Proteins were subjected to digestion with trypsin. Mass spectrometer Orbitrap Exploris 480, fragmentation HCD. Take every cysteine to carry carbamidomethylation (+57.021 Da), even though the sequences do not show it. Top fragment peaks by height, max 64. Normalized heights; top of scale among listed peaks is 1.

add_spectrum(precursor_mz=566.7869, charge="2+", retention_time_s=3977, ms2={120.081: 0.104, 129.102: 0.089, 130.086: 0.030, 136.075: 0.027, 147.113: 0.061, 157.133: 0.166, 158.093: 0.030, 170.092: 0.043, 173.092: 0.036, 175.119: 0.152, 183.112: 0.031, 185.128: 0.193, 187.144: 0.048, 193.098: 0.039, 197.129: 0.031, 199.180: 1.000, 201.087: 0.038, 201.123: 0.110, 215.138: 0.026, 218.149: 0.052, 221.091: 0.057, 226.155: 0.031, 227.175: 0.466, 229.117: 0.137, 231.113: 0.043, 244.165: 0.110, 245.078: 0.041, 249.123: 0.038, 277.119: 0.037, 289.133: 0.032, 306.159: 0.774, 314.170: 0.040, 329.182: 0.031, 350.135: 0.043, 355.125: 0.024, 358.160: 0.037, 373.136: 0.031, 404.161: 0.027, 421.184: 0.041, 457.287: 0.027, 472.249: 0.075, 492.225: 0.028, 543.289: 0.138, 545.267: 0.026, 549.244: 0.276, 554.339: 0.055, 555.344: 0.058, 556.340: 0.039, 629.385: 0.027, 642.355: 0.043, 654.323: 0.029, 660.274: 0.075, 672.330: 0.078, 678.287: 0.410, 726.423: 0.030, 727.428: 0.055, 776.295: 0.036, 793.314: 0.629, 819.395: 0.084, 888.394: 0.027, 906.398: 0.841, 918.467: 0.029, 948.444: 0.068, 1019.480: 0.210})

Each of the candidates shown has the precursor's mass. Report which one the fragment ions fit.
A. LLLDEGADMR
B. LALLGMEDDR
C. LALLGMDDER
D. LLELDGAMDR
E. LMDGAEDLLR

A; LLLDEGADMR.

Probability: 99%
Annotated peaks:
ion	m/z
a(2)	199.180
y(8)	906.398
y(2)	306.159
y(7)	793.314
b(2)	227.175
y(6)	678.287
y(5)	549.244
y(9)	1019.480
y(1)	175.119
internal LD	229.117
internal LD-CO	201.123
y(6)-H2O	660.274
y(3)	421.184
internal DE	245.078
internal LDE	358.160
y(2)-NH3	289.133
internal DEGA	373.136
y(1)-NH3	158.093
y(4)	492.225
y(3)-NH3	404.161
y(8)-H2O	888.394